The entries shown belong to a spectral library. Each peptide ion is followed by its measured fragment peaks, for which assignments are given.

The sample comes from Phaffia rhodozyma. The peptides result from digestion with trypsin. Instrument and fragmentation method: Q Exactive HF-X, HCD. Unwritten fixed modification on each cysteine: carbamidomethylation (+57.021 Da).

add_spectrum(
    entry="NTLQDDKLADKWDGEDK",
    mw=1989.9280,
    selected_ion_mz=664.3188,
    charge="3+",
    ms2={129.066: 182, 129.102: (753, "y1-H2O"), 130.086: (186, "y1-NH3"), 136.076: 815, 143.081: 285, 147.113: (560, "y1"), 157.133: 287, 171.076: 563, 172.072: 172, 175.071: 254, 175.119: 319, 185.055: 196, 185.128: 166, 187.144: 232, 188.103: (839, "a2"), 198.087: (269, "b2-H2O"), 199.975: 174, 201.123: 250, 203.066: 169, 207.112: 363, 215.139: 392, 216.098: (999, "b2"), 235.108: 237, 242.150: 239, 244.129: (168, "y2-H2O"), 256.846: 168, 262.140: (589, "y2"), 294.841: 211, 300.082: 382, 304.161: 582, 311.171: (281, "b3-H2O"), 318.093: 607, 350.134: 282, 401.163: 168, 448.203: (493, "y4"), 476.962: 202, 477.382: 196, 553.318: 264, 563.228: (204, "y5"), 654.335: 192, 658.309: (203, "precursor-H2O(3+)"), 658.643: (368, "precursor-NH3(3+)"), 710.338: (217, "y12(2+)"), 712.705: 219, 723.366: 350, 735.364: 209, 736.370: 294, 749.306: (477, "y6"), 767.851: (235, "y13(2+)"), 768.348: (330, "y13(2+)+i"), 787.886: 376, 792.298: 233, 797.929: 285, 804.396: 225, 823.373: (576, "y14-NH3(2+)"), 831.883: (472, "y14(2+)"), 877.401: (223, "y7"), 888.425: (733, "y15(2+)"), 891.965: 167, 905.383: 199, 912.443: 321, 1063.467: (348, "y9"), 1603.403: 223, 1608.679: 204}
)
Estimated probability: 0.99

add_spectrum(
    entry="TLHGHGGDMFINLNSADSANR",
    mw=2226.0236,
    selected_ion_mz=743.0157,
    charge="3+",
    ms2={110.072: (110, "immonium H"), 120.081: (637, "immonium F"), 148.060: 88, 171.076: 196, 173.092: 80, 175.119: (322, "y1"), 177.102: 82, 185.858: 130, 185.868: 84, 187.144: (152, "a2"), 188.103: 97, 200.139: (184, "internal IN-CO"), 205.082: 105, 215.139: (86, "b2"), 228.134: (332, "internal IN"), 233.165: (132, "internal FI-CO"), 260.124: 472, 261.160: (145, "internal FI"), 295.487: 78, 299.062: 133, 302.301: 98, 342.739: 81, 388.177: (312, "b8(2+)"), 399.239: 108, 401.529: 77, 447.231: (497, "y4"), 453.697: (331, "b9(2+)"), 460.255: 110, 477.424: 79, 477.854: 87, 513.234: 414, 514.277: 128, 527.232: (610, "b10(2+)"), 533.731: 80, 541.224: 161, 562.258: (268, "y5"), 578.024: 84, 583.778: (198, "b11(2+)"), 633.295: (387, "y6"), 640.794: (315, "b12(2+)"), 697.338: (141, "b13(2+)"), 712.802: 78, 714.911: 78, 720.325: (568, "y7"), 732.402: 86, 775.348: (174, "b8"), 816.359: (109, "y8-H2O"), 817.340: (277, "y8-NH3"), 834.369: (999, "y8"), 834.452: 79, 904.980: 77, 906.385: (428, "b9"), 947.451: (304, "y9"), 1025.461: (81, "a10"), 1027.446: 89, 1044.470: (244, "y10-NH3"), 1053.455: (724, "b10"), 1061.497: (452, "y10"), 1166.541: (194, "b11"), 1174.577: (87, "y11"), 1181.771: 87, 1182.303: 77, 1280.587: (110, "b12"), 1603.623: 95}
)
Estimated probability: 0.99

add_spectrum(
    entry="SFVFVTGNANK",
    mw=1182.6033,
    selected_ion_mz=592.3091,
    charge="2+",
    ms2={110.072: 56, 120.081: (211, "immonium F"), 129.102: (113, "y1-H2O"), 130.086: (42, "y1-NH3"), 136.076: 280, 147.113: (82, "y1"), 159.092: 49, 173.128: (55, "internal VT-CO"), 175.119: 49, 185.165: 37, 186.087: (30, "internal NA"), 201.123: (33, "internal VT"), 207.113: (974, "a2"), 219.149: (218, "internal FV-CO"), 223.155: 38, 226.118: 35, 228.097: 39, 232.075: 40, 233.128: 36, 235.108: (999, "b2"), 244.129: (32, "y2-NH3"), 247.144: (175, "internal FV"), 248.160: 29, 251.150: 52, 261.123: 31, 261.155: (119, "y2"), 273.119: (46, "internal TGN"), 289.154: 63, 313.685: 64, 316.165: (51, "b3-H2O"), 327.167: 46, 332.191: (57, "y3"), 334.176: (326, "b3"), 344.157: (55, "internal TGNA"), 350.219: 29, 359.203: 59, 362.171: 42, 401.714: 34, 443.226: 33, 446.236: (51, "y4"), 459.183: 33, 460.252: 50, 481.245: (53, "b4"), 503.257: (201, "y5"), 510.753: 72, 529.308: 43, 559.320: 65, 587.276: (41, "y6-NH3"), 590.294: 34, 601.287: 43, 604.305: (491, "y6"), 626.362: 217, 664.378: 28, 703.373: (385, "y7"), 759.434: 29, 771.395: 43, 789.424: 28, 820.433: 34, 833.414: (42, "y8-NH3"), 836.415: 44, 850.441: (534, "y8"), 923.446: 114, 949.510: (186, "y9"), 1020.501: 31}
)
Estimated probability: 0.99

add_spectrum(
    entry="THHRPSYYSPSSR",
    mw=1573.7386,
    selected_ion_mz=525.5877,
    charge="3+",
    ms2={110.071: (137, "immonium H"), 122.071: 48, 129.102: 85, 136.076: (82, "immonium Y"), 147.113: 25, 150.066: 40, 155.082: 34, 166.061: 71, 167.093: 115, 175.119: (67, "y1"), 179.082: 153, 185.092: 27, 195.088: 183, 204.077: 29, 207.076: 115, 209.092: 108, 211.119: (57, "a2"), 217.407: 32, 219.077: 27, 221.103: (34, "b2-H2O"), 222.087: 75, 223.622: (53, "y4(2+)"), 227.102: 54, 237.087: 69, 239.114: (303, "b2"), 242.114: 23, 255.097: 26, 272.172: 34, 277.140: 71, 294.167: 79, 349.184: (33, "y3"), 361.026: 47, 379.683: 37, 380.186: 124, 380.685: 179, 405.210: 46, 426.217: 33, 431.086: 32, 440.215: (31, "b7(2+)"), 446.237: (129, "y4"), 453.737: 425, 483.221: 30, 483.720: 100, 491.904: (205, "y12(3+)"), 498.725: 49, 507.905: 58, 519.916: (30, "precursor-NH3(3+)"), 533.269: (116, "y5"), 553.284: 23, 600.293: (130, "y10(2+)"), 639.349: 61, 646.315: 23, 659.818: (47, "y11-H2O(2+)"), 660.314: (54, "y11-NH3(2+)"), 668.823: (999, "y11(2+)"), 696.330: (50, "y6"), 737.351: (25, "y12(2+)"), 758.362: 115, 759.364: 278, 760.363: 336, 809.416: 178, 859.391: (24, "y7"), 902.492: 28, 1043.478: (129, "y9")}
)
Estimated probability: 0.99